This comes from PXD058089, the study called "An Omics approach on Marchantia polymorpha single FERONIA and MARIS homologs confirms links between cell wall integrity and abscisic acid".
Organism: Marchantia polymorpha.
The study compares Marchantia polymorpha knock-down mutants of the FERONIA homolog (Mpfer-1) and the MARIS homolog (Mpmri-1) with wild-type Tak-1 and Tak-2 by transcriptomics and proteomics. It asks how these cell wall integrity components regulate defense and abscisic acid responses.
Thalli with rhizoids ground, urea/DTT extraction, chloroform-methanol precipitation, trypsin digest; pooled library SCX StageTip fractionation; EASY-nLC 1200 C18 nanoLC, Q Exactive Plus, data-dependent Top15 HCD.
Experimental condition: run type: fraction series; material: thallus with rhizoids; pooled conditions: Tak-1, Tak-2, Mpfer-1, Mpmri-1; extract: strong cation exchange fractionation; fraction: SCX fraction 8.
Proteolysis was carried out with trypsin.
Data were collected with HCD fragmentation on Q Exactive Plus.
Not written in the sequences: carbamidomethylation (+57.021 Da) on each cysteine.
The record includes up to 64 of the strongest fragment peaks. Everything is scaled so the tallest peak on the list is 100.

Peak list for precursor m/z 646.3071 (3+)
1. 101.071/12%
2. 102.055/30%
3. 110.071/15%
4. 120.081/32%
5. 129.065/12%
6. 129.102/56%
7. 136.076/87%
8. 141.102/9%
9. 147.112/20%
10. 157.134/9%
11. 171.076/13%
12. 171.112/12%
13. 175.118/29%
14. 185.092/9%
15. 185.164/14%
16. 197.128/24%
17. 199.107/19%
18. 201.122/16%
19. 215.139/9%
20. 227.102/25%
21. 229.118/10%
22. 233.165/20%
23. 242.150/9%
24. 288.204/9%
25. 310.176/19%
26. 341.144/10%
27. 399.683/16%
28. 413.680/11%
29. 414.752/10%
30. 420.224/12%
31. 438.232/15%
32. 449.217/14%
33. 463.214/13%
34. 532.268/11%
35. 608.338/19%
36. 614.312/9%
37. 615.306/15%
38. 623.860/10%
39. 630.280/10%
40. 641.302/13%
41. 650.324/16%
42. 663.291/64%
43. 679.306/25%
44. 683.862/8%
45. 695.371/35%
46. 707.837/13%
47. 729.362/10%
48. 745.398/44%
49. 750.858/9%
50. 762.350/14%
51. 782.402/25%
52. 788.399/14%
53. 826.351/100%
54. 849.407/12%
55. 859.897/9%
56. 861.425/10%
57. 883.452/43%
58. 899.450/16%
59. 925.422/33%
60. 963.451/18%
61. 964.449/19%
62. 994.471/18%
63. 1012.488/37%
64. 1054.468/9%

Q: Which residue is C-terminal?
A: K (lysine).

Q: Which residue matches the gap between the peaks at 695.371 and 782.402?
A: Peak-to-peak difference 87.031; matches serine (S), residue mass 87.032.

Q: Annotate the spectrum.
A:
147.11: y1 +K
310.18: y2 +Y
438.23: y3 +Q
608.34: y5 +GL
695.37: y6 +S
782.40: y7 +S
883.45: y8 +T
1012.49: y9 +E
663.29: b5
826.35: b6 +Y
413.68: b6++
925.42: b7 +V
463.21: b7++
1054.47: b8 +E
129.10: y1-H2O
420.22: y3-H2O
994.47: y9-H2O
762.35: b6-CH4SO
861.43: b7-CH4SO
171.11: internal-GL
201.12: internal-VE-CO
229.12: internal-VE
242.15: internal-LQ
101.07: Imm-Q
102.06: Imm-E
120.08: Imm-F
136.08: Imm-Y

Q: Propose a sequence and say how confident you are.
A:
1. M(ox)RFPDYVETSSGLQYK 0.99

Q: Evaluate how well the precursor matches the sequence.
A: The deviation from the calculated m/z of 646.3085 is -2.2 ppm.

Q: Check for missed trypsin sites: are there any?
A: The enzyme failed to cut after R2, giving a count of 1.

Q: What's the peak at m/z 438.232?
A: Ion y3 is the peak at m/z 438.232: the last 3 residues (QYK), charge 1+.

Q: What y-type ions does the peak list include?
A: y1, y2, y3, y5, y6, y7, y8 and y9.